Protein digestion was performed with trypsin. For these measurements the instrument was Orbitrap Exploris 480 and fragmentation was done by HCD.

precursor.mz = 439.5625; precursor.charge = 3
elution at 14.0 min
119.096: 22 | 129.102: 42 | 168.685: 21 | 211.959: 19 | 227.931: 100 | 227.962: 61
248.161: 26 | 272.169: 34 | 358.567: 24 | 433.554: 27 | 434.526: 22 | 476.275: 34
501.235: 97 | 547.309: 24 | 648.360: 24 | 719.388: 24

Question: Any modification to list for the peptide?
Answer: The answer is no.

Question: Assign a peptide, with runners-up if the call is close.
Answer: KEGEGPATAEVTK (99%)

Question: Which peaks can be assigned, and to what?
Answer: y1-H2O (129.102); y2 (248.161); parent-H2O^3+ (433.554); y4 (476.275); b5 (501.235); y5 (547.309); y6 (648.360); y7 (719.388)

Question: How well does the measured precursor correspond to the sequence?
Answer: The error is +2.8 ppm relative to the theoretical m/z of 439.5613.

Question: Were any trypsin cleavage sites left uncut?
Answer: The missed-cleavage count is 1, with no cut after K1.

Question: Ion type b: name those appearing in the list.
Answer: b5.